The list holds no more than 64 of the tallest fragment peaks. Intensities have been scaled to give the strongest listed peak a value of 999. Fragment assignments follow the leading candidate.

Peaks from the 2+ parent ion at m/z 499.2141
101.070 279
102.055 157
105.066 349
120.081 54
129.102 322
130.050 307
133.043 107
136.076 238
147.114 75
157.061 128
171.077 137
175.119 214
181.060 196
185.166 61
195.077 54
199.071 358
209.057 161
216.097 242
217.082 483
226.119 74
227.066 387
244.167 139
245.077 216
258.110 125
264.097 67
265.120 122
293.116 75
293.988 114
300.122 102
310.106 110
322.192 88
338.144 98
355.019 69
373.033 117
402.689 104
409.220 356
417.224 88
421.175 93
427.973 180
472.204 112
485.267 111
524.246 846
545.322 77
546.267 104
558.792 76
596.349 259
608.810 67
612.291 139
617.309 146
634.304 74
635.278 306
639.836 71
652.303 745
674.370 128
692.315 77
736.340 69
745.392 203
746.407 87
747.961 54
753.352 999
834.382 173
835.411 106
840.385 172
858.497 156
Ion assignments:
y1: 175.119
y3: 409.220
y4: 524.246
y5: 652.303
y6: 753.352
y7: 840.385
b2: 245.077
y5-17: 635.278
b2-18: 227.066
a1: 130.050
a2: 217.082
imm Q: 101.070
imm F: 120.081
Peptide call: (+42.01)-DSTQDSFR
ID confidence: 99%
PTMs: acetylation on the N-terminus | Molecular formula: C40H60N12O18 | Share of listed intensity explained: 45% | Stretches of unproven order: S6-F7

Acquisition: The sample was prepared from Homo sapiens. Proteins were subjected to digestion with trypsin. Ions fragmented via HCD.